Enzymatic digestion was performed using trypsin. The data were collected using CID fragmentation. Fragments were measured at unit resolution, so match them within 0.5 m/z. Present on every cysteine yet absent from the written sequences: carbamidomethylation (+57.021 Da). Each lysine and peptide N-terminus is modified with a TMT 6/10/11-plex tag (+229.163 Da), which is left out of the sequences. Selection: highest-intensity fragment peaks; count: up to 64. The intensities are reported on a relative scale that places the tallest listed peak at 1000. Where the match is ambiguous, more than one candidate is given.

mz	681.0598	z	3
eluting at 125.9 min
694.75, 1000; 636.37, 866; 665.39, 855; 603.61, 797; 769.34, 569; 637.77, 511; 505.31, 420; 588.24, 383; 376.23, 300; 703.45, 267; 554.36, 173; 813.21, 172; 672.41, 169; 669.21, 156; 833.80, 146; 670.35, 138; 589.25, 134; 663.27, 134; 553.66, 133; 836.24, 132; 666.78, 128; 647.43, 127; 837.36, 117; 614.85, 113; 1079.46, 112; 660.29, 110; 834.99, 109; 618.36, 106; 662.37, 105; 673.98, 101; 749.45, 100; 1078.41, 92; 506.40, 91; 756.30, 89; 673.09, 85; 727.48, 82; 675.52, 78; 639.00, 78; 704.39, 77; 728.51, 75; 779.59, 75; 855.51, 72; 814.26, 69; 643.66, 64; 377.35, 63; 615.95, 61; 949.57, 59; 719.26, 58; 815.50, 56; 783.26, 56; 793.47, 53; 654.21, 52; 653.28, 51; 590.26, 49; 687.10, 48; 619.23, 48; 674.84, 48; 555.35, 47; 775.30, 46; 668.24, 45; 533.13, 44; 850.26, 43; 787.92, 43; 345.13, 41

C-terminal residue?
Residue: lysine (K).

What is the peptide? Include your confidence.
CVVPAGPPVVSIMEK
Match confidence: 99%
Not ruled out: none found

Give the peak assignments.
376.23 [y1], 505.31 [y2], 636.37 [y3], 749.45 [y4], 836.24 [y5], 614.85 [y9 2+], 727.48 [y12 2+], 588.24 [b3], 756.30 [b5], 813.21 [b6], 553.66 [b9 2+], 603.61 [b10 2+], 703.45 [b12 2+], 769.34 [b13 2+], 833.80 [b14 2+], 618.36 [y3-H2O], 637.77 [b11-H2O 2+], 377.35 [y1 M+1], 506.40 [y2 M+1], 589.25 [b3 M+1], 814.26 [b6 M+1]